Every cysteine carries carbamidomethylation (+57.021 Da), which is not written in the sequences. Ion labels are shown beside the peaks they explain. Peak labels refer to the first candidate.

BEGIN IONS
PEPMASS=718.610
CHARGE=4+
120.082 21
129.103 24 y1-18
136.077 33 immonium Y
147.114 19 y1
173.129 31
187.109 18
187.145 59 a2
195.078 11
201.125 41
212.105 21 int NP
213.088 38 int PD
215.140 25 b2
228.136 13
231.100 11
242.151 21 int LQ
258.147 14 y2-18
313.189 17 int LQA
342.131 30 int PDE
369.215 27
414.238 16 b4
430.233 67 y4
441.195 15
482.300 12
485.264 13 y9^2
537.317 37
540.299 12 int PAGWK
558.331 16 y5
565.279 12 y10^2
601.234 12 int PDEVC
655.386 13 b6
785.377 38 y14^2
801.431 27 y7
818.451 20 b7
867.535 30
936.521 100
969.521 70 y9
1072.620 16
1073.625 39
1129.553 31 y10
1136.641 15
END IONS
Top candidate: TLQALQYIQENPDEVCPAGWKPGEK
Probability correct: 0.90
Runners-up: -
Molecular formula: C127H195N33O41S
Calculated mass: 2870.3909 Da
Explained intensity: 60%
Cleavages seen: 11 of 24
Protein match: 2-Cys peroxiredoxin BAS1, chloroplastic (BAS1, Q96291)
Location: 226-250
Order not shown by the fragments: T1-L2, Q3-A4, L5-Q6, I8-N11, P12-V15, P17-A18, G19-W20, P22-E24

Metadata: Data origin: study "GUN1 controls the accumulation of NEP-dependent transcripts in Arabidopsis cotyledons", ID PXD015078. The material is from Arabidopsis thaliana. Soluble protein extracts from 6-day-old seedlings grown on plates with or without the plastid translation inhibitor lincomycin were analysed by DDA proteomics to find chloroplast transit peptide fragments. Wild type and gun1 mutants were compared; the runs here are wild type (Col-0) only. The sample: strain: Col-0; genotype: wild type; material: seedlings (cotyledons); treatment: lincomycin; time: 6 days after sowing; extract: soluble protein fraction. The proteins underwent trypsin digestion. Spectra were acquired on Q Exactive.